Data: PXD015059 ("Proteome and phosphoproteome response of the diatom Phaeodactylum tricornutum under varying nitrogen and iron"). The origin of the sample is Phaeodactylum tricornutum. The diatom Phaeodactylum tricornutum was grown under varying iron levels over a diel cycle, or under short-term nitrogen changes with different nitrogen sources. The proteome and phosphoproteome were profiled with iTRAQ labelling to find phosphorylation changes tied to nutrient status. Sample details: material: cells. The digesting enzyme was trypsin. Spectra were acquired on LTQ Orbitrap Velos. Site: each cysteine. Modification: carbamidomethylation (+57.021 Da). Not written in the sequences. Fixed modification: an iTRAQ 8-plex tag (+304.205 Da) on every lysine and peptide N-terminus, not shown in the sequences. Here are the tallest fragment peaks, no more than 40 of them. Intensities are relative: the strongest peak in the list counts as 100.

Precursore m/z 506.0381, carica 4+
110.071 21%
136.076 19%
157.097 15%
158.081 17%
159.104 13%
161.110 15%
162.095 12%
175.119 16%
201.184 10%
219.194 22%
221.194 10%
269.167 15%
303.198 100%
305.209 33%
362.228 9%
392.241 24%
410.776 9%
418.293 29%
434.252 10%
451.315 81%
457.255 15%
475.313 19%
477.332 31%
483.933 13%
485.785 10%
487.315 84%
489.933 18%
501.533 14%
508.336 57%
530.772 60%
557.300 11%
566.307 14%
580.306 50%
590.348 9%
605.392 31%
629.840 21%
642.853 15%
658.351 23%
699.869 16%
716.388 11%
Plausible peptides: {"IGVDSHM(+15.99)VVGTPGK": "99%"}
Molecular formula: C74[13C]14H149N23[15N]2O26S; Mass error: -0.2 ppm; Share of listed intensity explained: 58%; Bond coverage: 10 of 13; Order not shown by the fragments: V3-H6
Marked peaks:
110.071 21% = Imm-H
136.076 19% = unknown
157.097 15% = int(GV)
158.081 17% = unknown
159.104 13% = unknown
161.110 15% = unknown
162.095 12% = unknown
175.119 16% = unknown
201.184 10% = unknown
219.194 22% = unknown
221.194 10% = unknown
269.167 15% = unknown
303.198 100% = y3++
305.209 33% = tag ion
362.228 9% = unknown
392.241 24% = unknown
410.776 9% = unknown
418.293 29% = b1
434.252 10% = unknown
451.315 81% = y1
457.255 15% = b6++
475.313 19% = b2
477.332 31% = unknown
483.933 13% = unknown
485.785 10% = unknown
487.315 84% = unknown
489.933 18% = unknown
501.533 14% = prec-H2O++++
508.336 57% = y2
530.772 60% = b7++
557.300 11% = unknown
566.307 14% = unknown
580.306 50% = b8++
590.348 9% = unknown
605.392 31% = y3
629.840 21% = b9++
642.853 15% = unknown
658.351 23% = b10++
699.869 16% = b11-H2O++
716.388 11% = unknown